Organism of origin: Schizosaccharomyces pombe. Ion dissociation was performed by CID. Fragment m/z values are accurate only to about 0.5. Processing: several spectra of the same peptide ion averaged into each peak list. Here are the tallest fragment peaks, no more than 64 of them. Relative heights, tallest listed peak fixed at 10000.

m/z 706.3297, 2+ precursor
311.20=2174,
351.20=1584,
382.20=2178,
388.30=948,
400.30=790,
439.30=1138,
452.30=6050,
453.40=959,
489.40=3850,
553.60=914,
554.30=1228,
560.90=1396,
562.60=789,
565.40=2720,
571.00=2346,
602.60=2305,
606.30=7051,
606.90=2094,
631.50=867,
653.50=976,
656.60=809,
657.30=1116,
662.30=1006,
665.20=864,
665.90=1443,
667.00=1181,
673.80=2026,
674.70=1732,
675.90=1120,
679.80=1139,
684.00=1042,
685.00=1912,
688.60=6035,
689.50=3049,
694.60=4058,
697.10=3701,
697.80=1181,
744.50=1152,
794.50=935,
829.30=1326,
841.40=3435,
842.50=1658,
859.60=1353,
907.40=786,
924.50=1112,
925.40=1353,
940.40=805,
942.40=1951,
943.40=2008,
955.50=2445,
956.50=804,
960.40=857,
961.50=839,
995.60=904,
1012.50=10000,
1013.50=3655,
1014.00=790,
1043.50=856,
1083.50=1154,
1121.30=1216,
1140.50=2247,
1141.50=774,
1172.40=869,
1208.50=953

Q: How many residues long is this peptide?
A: Residue count: 14.

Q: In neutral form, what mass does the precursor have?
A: The expression (m/z − 1.00728) × 2 evaluates to 1410.645 Da.

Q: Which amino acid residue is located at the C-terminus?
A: The residue is lysine (K).

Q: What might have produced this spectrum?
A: {"EAAGAGNFEITM(+15.99)GK": "secure, 99%"}

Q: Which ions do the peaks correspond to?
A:
| m/z | ion |
|---|---|
| 351.20 | y(3) |
| 452.30 | y(4) |
| 565.40 | y(5) |
| 694.60 | y(6) |
| 841.40 | y(7) |
| 955.50 | y(8) |
| 1012.50 | y(9) |
| 1083.50 | y(10) |
| 1140.50 | y(11) |
| 606.30 | y(12)++ |
| 400.30 | b(5) |
| 960.40 | b(10) |
| 1208.50 | b(12) |
| 311.20 | b(4)-H2O |
| 382.20 | b(5)-H2O |
| 439.30 | b(6)-H2O |
| 554.30 | b(7)-NH3 |
| 829.30 | b(9)-H2O |
| 942.40 | b(10)-H2O |
| 943.40 | b(10)-NH3 |
| 1043.50 | b(11)-H2O |
| 697.10 | prec-H2O++ |
| 453.40 | y(4) iso1 |
| 842.50 | y(7) iso1 |
| 956.50 | y(8) iso1 |
| 1013.50 | y(9) iso1 |
| 1141.50 | y(11) iso1 |

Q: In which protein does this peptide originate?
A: Serine/threonine-protein kinase tor2 (tor2, Q9Y7K2), residues 1317 to 1330.

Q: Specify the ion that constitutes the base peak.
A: Identity of m/z 1012.50: y(9) - the last 9 residues (GNFEITMGK), charge 1+.